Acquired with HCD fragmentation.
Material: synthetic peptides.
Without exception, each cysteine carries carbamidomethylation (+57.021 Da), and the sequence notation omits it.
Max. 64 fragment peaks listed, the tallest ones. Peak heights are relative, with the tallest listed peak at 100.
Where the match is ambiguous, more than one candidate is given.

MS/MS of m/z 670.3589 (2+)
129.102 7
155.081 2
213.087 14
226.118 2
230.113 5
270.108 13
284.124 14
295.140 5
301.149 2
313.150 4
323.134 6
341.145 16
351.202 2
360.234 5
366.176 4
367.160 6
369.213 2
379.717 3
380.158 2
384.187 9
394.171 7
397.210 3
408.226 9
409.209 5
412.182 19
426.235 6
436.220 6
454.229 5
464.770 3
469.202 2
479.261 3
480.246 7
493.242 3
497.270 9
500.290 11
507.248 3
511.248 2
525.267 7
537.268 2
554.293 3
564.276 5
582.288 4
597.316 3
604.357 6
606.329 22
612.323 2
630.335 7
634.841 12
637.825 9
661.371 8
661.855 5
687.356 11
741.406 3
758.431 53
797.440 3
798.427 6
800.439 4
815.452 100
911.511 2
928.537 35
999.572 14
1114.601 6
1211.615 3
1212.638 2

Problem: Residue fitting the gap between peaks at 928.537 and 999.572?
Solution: Here the gap is 71.035, a match for alanine (A) with its residue mass of 71.037.

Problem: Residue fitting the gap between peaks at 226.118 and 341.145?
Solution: The spacing comes out at 115.027. That corresponds to aspartate (D), residue mass 115.027.

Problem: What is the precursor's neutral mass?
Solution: 1338.703 Da, where the mass equals 2 times (m/z − 1.00728).

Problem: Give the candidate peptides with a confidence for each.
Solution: AGPDALGPGPFGRK (prob. 0.99)

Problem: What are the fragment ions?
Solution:
y1-H2O	129.10
int. GP	155.08
int. PD	213.09
b3	226.12
int. GPD	270.11
int. PDA	284.12
a4	313.15
b4-H2O	323.13
b4	341.15
y3	360.23
y7 2+	379.72
a5	384.19
b5-H2O	394.17
int. PDAL	397.21
y8 2+	408.23
b5	412.18
int. PDALG	454.23
y9 2+	464.77
a6	497.27
y10 2+	500.29
b6	525.27
a7	554.29
b7-H2O	564.28
b7	582.29
y5	604.36
y12 2+	606.33
int. PGPFGR	612.32
y13 2+	634.84
y7-NH3	741.41
y7	758.43
y8-NH3	798.43
y8	815.45
y9-NH3	911.51
y9	928.54
y10	999.57
y11	1114.60

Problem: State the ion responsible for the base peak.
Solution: The ion at m/z 815.452 is y8, corresponding to the last 8 residues (GPGPFGRK), charge 1+.

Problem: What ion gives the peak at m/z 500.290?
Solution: m/z: 500.290 | Ion: y10 2+ | Description: the last 10 residues (ALGPGPFGRK), charge 2+